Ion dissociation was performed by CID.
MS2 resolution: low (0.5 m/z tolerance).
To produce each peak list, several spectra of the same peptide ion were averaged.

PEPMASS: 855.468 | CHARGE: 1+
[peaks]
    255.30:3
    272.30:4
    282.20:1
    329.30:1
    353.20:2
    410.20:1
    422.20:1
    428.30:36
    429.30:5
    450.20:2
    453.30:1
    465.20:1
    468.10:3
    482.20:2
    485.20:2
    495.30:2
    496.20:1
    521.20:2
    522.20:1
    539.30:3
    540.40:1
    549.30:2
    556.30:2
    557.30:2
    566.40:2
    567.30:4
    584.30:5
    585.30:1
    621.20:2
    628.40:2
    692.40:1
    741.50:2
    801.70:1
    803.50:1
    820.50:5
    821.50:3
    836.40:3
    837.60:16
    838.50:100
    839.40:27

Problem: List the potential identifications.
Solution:
#1 NLAEGVPR (secure, 99%)

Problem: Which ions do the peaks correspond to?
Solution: p-NH3 = 838.50 | y4 or b4 = 428.30 | p-H2O = 837.60 | b6-H2O = 566.40 | y7 = 741.50 | y6 = 628.40

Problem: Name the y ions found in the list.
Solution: y6 and y7.

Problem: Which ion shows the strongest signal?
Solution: m/z 838.50 = p-NH3; the whole peptide after loss of ammonia.

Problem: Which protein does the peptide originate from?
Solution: Cell shape-determining protein MreB (mreB, P0A9X4), residues 240 to 247.